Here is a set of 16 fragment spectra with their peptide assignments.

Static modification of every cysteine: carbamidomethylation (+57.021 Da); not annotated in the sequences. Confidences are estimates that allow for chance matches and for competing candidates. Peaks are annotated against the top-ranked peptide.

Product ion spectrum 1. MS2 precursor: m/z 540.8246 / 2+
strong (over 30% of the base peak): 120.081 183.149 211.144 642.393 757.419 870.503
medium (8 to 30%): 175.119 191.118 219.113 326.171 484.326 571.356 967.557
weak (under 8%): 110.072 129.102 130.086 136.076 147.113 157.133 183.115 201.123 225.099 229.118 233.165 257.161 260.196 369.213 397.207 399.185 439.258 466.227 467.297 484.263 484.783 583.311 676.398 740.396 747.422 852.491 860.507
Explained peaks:
  175.12 y1+
  484.33 y4+
  571.36 y5+
  642.39 y6+
  757.42 y7+
  870.50 y8+
  967.56 y9+
  211.14 b2+
  439.26 b4+
  257.16 y2-NH3+
  467.30 y4-NH3+
  740.40 y7-NH3+
  852.49 y8-H2O+
  183.15 a2+
  201.12 internal LD-CO
  229.12 internal LD
  326.17 internal PLD
  369.21 internal ASPL
  397.21 internal PLDA
ID: LPLDASPLVR
Probability correct: 99%
Could also be: none in contention
Share of listed intensity explained: 79%
Bonds covered: 7 of 9
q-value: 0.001

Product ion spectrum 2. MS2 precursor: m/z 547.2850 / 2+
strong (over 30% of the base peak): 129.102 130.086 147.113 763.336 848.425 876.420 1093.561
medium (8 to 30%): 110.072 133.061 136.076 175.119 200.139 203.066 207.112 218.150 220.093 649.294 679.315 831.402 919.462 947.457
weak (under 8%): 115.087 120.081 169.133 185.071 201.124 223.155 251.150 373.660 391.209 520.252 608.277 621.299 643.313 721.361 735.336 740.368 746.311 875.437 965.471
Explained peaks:
  147.11 y1+
  218.15 y2+
  391.21 b3+
  520.25 b4+
  649.29 b5+
  763.34 b6+
  876.42 b7+
  947.46 b8+
  129.10 y1-H2O+
  130.09 y1-NH3+
  200.14 y2-H2O+
  201.12 y2-NH3+
  746.31 b6-NH3+
  373.66 b6-NH3++
  207.11 a2+
  621.30 a5+
  735.34 a6+
  848.43 a7+
  919.46 a8+
  1093.56 precursor+
  120.08 imm(F)
ID: SFREENLAK
Probability correct: 99%
Could also be: none in contention
Share of listed intensity explained: 79%
Bonds covered: 6 of 8
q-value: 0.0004

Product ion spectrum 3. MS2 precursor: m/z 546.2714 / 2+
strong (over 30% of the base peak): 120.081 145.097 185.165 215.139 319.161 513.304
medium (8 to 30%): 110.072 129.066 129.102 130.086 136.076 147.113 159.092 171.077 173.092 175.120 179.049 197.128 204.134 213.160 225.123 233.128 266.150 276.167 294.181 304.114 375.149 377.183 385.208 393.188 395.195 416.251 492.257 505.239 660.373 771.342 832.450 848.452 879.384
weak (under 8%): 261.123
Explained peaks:
  147.11 y1+
  204.13 y2+
  319.16 y3+
  505.24 y4+
  879.38 y8+
  213.16 b2+
  129.10 y1-H2O+
  130.09 y1-NH3+
  185.17 a2+
  304.11 internal STD
  375.15 internal STDA
  159.09 imm(W)
ID: IVSTDAWDGK
Probability correct: 99%
Could also be: none in contention
Share of listed intensity explained: 32%
Bonds covered: 5 of 9
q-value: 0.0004

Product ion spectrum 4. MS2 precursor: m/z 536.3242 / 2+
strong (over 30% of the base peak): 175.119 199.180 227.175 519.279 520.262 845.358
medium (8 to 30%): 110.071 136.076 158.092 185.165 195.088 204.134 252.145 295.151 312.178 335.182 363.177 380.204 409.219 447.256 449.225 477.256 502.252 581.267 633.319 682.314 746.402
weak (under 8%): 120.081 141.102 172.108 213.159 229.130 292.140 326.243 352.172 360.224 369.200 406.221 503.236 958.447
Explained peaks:
  204.13 y2+
  360.22 y4+
  447.26 y5+
  633.32 y7+
  746.40 y8+
  227.18 b2+
  326.24 b3+
  199.18 a2+
ID: ILVIGESGVGK
Probability correct: 99%
Could also be: none in contention
Share of listed intensity explained: 33%
Bonds covered: 6 of 10
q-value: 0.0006

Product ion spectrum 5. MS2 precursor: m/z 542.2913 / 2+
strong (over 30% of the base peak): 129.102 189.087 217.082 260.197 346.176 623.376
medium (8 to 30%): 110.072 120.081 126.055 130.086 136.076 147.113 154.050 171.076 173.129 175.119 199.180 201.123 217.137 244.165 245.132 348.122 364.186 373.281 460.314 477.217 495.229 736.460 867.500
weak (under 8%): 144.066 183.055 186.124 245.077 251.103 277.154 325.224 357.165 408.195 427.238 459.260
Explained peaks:
  147.11 y1+
  260.20 y2+
  373.28 y3+
  460.31 y4+
  623.38 y5+
  736.46 y6+
  867.50 y7+
  217.08 b2+
  348.12 b3+
  129.10 y1-H2O+
  130.09 y1-NH3+
  189.09 a2+
  173.13 internal SI-CO
  201.12 internal SI
  217.14 internal ML-CO
  245.13 internal ML
  251.10 internal YS
  277.15 internal LY
  346.18 internal LYS-H2O
  364.19 internal LYS
  408.20 internal MLY
  495.23 internal MLYS
  136.08 imm(Y)
ID: SEMLYSILK
Probability correct: 99%
Could also be: none in contention
Share of listed intensity explained: 74%
Bonds covered: 7 of 8
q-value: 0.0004

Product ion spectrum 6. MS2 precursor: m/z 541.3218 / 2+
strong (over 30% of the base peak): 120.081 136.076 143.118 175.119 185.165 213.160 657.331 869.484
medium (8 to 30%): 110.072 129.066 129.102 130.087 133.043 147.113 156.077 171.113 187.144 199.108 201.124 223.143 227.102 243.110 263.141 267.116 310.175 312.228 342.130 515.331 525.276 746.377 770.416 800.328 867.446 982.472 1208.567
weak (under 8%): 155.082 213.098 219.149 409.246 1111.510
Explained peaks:
  175.12 y1+
  657.33 y6+
  770.42 y7+
  869.48 y8+
  213.16 b2+
  312.23 b3+
  525.28 y5-NH3+
  263.14 y5-NH3++
  185.17 a2+
ID: LVVIDGPNVR
Probability correct: 90%
Could also be: none in contention
Share of listed intensity explained: 39%
Bonds covered: 4 of 9
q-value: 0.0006

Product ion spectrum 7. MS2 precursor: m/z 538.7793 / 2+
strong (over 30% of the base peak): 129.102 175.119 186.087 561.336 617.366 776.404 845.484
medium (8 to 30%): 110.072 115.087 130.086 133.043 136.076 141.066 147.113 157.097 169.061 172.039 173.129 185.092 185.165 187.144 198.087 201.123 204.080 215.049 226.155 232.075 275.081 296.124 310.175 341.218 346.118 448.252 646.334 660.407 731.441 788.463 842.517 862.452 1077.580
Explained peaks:
  175.12 y1+
  448.25 y4+
  561.34 y5+
  660.41 y6+
  731.44 y7+
  788.46 y8+
  845.48 y9+
  232.08 b2+
  346.12 b4+
  204.08 a2+
  186.09 internal GGA
  275.08 internal CGG
  341.22 internal GAVL
  133.04 imm(C(cam))
ID: ACGGAVLSSVR
Probability correct: 99%
Could also be: none in contention
Share of listed intensity explained: 43%
Bonds covered: 7 of 10
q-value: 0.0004

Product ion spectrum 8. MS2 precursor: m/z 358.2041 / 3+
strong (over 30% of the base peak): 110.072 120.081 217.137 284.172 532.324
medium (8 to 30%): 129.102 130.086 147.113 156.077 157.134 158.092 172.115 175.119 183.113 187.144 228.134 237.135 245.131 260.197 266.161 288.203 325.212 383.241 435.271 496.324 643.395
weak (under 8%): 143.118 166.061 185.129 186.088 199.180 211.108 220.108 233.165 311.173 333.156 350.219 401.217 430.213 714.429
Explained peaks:
  147.11 y1+
  284.17 y2+
  383.24 y3+
  496.32 y4+
  643.40 y5+
  714.43 y6+
  245.13 b2+
  430.21 b4+
  129.10 y1-H2O+
  130.09 y1-NH3+
  266.16 y2-H2O+
  217.14 a2+
  158.09 internal NA-CO
  186.09 internal NA
  228.13 internal LN
  237.14 internal VH
  333.16 internal NAF
  350.22 internal IVH
  110.07 imm(H)
  120.08 imm(F)
ID: MLNAFIVHK
Probability correct: 99%
Could also be: none in contention
Share of listed intensity explained: 59%
Bonds covered: 7 of 8
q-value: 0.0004

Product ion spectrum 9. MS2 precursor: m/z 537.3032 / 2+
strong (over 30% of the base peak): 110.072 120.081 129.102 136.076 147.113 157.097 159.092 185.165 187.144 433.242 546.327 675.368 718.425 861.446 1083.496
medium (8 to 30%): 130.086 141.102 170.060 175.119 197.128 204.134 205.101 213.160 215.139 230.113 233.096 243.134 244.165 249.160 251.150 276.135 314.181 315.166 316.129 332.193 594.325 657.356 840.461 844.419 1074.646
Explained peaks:
  147.11 y1+
  204.13 y2+
  332.19 y3+
  433.24 y4+
  546.33 y5+
  675.37 y6+
  861.45 y7+
  213.16 b2+
  129.10 y1-H2O+
  130.09 y1-NH3+
  314.18 y3-H2O+
  315.17 y3-NH3+
  657.36 y6-H2O+
  844.42 y7-NH3+
  185.17 a2+
  187.14 internal LT-CO
  197.13 internal LT-H2O
  215.14 internal LT
  230.11 internal TQ
  243.13 internal EL
  316.13 internal WE
  159.09 imm(W)
ID: VLWELTQGK
Probability correct: 99%
Could also be: none in contention
Share of listed intensity explained: 60%
Bonds covered: 7 of 8
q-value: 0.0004

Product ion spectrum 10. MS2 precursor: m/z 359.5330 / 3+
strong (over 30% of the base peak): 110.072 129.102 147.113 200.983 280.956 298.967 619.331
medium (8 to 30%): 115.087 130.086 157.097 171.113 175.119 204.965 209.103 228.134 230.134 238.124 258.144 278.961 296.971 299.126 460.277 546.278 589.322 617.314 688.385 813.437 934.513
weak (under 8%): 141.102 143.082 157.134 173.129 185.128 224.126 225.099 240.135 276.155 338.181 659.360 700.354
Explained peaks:
  147.11 y1+
  276.16 y2+
  460.28 y4+
  934.51 y8+
  143.08 b2+
  617.31 b6+
  129.10 y1-H2O+
  130.09 y1-NH3+
  258.14 y2-H2O+
  115.09 a2+
  589.32 a6+
  338.18 internal HSL
  110.07 imm(H)
ID: AAHSLHALEK
Probability correct: 90%
Could also be: none in contention
Share of listed intensity explained: 44%
Bonds covered: 4 of 9
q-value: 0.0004

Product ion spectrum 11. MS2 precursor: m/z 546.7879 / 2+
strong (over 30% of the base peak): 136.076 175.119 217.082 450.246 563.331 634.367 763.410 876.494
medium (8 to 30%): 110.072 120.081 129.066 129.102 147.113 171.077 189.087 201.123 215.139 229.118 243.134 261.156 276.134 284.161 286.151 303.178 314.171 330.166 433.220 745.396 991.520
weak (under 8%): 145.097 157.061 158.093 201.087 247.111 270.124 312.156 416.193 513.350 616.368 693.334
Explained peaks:
  175.12 y1+
  303.18 y2+
  450.25 y3+
  563.33 y4+
  634.37 y5+
  763.41 y6+
  876.49 y7+
  991.52 y8+
  217.08 b2+
  330.17 b3+
  158.09 y1-NH3+
  286.15 y2-NH3+
  433.22 y3-NH3+
  745.40 y6-H2O+
  312.16 b3-H2O+
  189.09 a2+
  201.09 internal EA
  201.12 internal DI-CO
  215.14 internal IE-CO
  229.12 internal DI
  243.13 internal IE
  276.13 internal FQ
  314.17 internal IEA
  120.08 imm(F)
ID: TDIEAIFQR
Probability correct: 99%
Could also be: none in contention
Share of listed intensity explained: 79%
Bonds covered: 8 of 8
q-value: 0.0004

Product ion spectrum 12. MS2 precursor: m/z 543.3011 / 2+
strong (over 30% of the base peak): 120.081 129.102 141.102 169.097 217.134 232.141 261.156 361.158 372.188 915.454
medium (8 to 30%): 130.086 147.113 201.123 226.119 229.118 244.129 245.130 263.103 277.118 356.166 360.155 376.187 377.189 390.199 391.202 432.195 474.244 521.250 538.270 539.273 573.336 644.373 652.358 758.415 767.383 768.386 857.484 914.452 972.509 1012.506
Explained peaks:
  232.14 y2+
  573.34 y5+
  644.37 y6+
  758.42 y7+
  857.48 y8+
  972.51 y9+
  229.12 b2+
  201.12 a2+
ID: IDVNALIDGR
Probability correct: 90%
Could also be: none in contention
Share of listed intensity explained: 12%
Bonds covered: 6 of 9
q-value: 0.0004

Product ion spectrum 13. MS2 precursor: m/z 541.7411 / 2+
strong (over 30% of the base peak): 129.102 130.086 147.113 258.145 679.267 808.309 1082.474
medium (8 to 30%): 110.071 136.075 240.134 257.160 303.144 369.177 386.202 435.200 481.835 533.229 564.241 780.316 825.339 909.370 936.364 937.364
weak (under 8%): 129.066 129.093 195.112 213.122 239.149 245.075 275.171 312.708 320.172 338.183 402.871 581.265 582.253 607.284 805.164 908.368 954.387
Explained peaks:
  147.11 y1+
  275.17 y2+
  320.17 b2+
  435.20 b3+
  564.24 b4+
  679.27 b5+
  808.31 b6+
  936.36 b7+
  129.10 y1-H2O+
  130.09 y1-NH3+
  257.16 y2-H2O+
  258.15 y2-NH3+
  386.20 y3-H2O+
  303.14 b2-NH3+
  780.32 a6+
  908.37 a7+
  533.23 precursor-NH3++
  1082.47 precursor+
  245.08 internal DE
  136.08 imm(Y)
  937.36 b7+ M+1
ID: YRDEDEQK
Probability correct: 99%
Could also be: none in contention
Share of listed intensity explained: 81%
Bonds covered: 6 of 7
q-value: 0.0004

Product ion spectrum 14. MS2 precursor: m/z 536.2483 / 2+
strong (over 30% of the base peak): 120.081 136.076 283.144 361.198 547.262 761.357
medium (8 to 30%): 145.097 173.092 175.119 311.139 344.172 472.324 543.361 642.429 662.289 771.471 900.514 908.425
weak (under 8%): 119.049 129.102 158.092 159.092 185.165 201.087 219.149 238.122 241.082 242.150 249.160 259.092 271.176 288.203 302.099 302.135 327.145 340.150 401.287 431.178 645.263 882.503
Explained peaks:
  175.12 y1+
  361.20 y2+
  547.26 y4+
  662.29 y5+
  761.36 y6+
  908.43 y7+
  311.14 b2+
  158.09 y1-NH3+
  344.17 y2-NH3+
  645.26 y5-NH3+
  283.14 a2+
  302.10 internal DGE
  120.08 imm(F)
  136.08 imm(Y)
  159.09 imm(W)
ID: YFVDGEWR
Probability correct: 99%
Could also be: none in contention
Share of listed intensity explained: 70%
Bonds covered: 6 of 7
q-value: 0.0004

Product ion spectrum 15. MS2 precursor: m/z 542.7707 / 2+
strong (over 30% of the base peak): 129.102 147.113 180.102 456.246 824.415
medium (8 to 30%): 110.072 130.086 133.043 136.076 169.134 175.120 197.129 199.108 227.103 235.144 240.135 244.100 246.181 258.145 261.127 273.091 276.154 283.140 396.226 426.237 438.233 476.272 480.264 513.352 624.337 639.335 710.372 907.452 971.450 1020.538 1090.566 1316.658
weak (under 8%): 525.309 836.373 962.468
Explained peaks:
  147.11 y1+
  246.18 y2+
  476.27 y4+
  639.34 y5+
  710.37 y6+
  824.42 y7+
  971.45 y8+
  261.13 b2+
  129.10 y1-H2O+
  130.09 y1-NH3+
  907.45 y8-CH4SO+
  197.13 b2-CH4SO+
  136.08 imm(Y)
ID: LM[Oxidation]NAYTEVK
Probability correct: 99%
Could also be: none in contention
Share of listed intensity explained: 39%
Bonds covered: 7 of 8
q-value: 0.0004

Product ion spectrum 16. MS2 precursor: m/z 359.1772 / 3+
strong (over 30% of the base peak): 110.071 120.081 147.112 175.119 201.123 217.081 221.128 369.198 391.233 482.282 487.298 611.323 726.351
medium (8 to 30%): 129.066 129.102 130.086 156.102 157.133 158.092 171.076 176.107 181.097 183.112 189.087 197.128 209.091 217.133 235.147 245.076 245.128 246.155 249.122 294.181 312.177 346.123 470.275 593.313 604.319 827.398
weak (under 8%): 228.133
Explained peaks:
  175.12 y1+
  312.18 y2+
  369.20 y3+
  482.28 y4+
  611.32 y5+
  726.35 y6+
  827.40 y7+
  249.12 b2+
  158.09 y1-NH3+
  593.31 y5-H2O+
  221.13 a2+
  189.09 internal TD-CO
  217.08 internal TD
  245.08 internal DE
  346.12 internal TDE
  110.07 imm(H)
  120.08 imm(F)
ID: TFTDELGHR
Probability correct: 99%
Could also be: none in contention
Share of listed intensity explained: 53%
Bonds covered: 7 of 8
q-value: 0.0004

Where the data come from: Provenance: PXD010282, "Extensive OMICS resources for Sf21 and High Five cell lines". Species listed for the study: Spodoptera frugiperda and Trichoplusia ni. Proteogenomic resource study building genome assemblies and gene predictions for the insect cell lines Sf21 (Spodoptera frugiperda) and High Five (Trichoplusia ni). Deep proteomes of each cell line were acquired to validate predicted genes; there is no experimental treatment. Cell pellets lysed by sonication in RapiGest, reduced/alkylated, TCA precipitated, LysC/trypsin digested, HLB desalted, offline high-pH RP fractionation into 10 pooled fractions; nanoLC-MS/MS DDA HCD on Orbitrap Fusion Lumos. The digesting enzyme was trypsin. The peak lists were processed by MaxQuant, which moves fragments of known charge to their 1+ m/z.